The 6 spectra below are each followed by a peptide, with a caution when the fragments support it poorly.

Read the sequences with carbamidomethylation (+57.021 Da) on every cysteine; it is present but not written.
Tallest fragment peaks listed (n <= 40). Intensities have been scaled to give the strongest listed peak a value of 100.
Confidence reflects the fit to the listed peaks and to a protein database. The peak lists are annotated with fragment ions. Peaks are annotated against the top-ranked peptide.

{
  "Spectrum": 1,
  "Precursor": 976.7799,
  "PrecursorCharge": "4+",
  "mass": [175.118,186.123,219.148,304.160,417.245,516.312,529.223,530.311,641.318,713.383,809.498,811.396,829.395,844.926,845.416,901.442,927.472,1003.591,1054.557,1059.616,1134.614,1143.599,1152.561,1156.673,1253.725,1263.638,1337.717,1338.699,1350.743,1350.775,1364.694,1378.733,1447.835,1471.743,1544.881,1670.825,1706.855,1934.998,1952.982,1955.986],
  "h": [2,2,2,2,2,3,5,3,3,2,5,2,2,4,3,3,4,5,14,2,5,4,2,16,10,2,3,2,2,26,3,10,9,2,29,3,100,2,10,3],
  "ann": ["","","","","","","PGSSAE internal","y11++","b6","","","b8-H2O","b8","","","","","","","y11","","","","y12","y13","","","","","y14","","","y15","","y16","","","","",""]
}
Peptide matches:
* ALEQQASTPPPPPPPPLLPGSSAEPPPPPPPPPLPSVGAK (prob. 0.60)
* something unlisted (prob. 0.40)

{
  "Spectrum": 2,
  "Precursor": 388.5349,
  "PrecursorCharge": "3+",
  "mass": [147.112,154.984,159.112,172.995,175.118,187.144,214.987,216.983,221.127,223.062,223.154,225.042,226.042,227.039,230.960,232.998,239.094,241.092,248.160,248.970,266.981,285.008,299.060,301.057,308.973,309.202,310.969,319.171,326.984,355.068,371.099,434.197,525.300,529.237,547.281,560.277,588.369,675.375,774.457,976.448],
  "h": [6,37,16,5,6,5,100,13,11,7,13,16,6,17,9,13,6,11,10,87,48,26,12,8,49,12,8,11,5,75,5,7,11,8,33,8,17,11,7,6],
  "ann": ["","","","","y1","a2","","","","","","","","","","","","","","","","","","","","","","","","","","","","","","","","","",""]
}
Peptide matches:
* TLSEKETEAR (prob. 0.60)
* something unlisted (prob. 0.40)

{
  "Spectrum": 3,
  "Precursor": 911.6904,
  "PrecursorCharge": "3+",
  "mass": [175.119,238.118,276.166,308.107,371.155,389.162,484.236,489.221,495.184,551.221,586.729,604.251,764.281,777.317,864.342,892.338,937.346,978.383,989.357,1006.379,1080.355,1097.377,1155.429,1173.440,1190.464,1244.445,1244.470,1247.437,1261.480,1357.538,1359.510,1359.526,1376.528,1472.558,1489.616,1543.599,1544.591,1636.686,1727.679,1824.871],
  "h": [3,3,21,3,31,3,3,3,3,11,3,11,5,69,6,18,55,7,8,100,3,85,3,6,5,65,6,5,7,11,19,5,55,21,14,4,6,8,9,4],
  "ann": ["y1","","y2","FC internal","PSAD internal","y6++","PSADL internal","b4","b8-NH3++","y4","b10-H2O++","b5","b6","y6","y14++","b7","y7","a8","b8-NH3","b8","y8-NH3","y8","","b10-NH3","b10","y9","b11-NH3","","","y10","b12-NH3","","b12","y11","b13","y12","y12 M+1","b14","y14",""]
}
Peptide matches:
* RTACDCQNPSADLFCCPECDTR (prob. 0.99)
Share of listed intensity explained: 96%
Order not fixed by the main ion series: R1-C4, P9-S10, P17-E18, C19-D20

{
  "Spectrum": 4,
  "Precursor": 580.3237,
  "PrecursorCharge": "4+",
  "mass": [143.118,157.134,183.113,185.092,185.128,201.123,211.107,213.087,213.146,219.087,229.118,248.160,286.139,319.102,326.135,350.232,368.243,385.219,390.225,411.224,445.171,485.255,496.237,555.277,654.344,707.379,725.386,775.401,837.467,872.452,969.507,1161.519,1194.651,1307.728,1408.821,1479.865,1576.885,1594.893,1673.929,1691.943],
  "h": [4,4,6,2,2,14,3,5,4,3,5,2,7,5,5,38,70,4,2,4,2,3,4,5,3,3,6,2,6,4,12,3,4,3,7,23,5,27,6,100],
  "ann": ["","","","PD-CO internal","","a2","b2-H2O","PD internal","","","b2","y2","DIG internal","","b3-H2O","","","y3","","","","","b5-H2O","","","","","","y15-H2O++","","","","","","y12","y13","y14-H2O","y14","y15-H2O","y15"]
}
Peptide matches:
* EVDIGIPDATGRLEILQIHTK (prob. 0.90)
Share of listed intensity explained: 54%
Order not fixed by the main ion series: E1-V2, D3-I6, T10-I18, T20-K21

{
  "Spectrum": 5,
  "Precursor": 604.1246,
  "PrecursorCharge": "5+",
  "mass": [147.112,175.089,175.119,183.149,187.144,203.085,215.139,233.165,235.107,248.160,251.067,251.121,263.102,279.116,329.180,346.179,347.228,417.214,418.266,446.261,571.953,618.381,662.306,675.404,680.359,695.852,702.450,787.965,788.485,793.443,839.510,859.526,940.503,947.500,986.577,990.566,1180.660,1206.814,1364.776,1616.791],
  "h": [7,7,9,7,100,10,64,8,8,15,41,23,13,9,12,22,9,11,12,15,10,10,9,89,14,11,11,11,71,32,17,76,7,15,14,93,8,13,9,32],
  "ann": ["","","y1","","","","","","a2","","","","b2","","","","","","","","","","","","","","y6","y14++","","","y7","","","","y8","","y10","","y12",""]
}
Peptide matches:
* FDAGSGMATIRHPTPLALGHFHTVTLLR (prob. 0.90)
Share of listed intensity explained: 10%
Order not fixed by the main ion series: F1-D2, A3-T14, P15-L16, A17-L18, G19-H20, T23-L27

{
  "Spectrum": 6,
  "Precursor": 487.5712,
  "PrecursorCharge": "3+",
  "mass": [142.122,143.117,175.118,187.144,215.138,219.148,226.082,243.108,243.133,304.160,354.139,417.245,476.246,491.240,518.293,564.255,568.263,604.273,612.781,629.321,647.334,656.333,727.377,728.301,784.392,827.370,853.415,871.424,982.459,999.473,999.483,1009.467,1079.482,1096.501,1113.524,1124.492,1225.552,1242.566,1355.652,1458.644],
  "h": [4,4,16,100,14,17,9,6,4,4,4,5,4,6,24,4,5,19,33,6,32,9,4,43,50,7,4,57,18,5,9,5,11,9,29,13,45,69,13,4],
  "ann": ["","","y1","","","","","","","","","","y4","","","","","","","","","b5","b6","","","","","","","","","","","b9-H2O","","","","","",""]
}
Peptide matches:
* RQLEEAEEEATR (prob. 0.55)
* something unlisted (prob. 0.45)

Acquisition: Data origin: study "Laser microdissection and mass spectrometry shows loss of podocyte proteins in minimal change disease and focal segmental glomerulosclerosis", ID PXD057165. The analysed material came from Homo sapiens. FFPE kidney sections on PEN slides, deparaffinized; glomeruli laser-microdissected; proteins extracted by heating at 98°C in Tris/zwittergent, reduced with TCEP, alkylated with iodoacetamide, digested with trypsin/LysC; label-free LC-MS/MS on Q Exactive. The protease used was trypsin. Instrument | Q Exactive.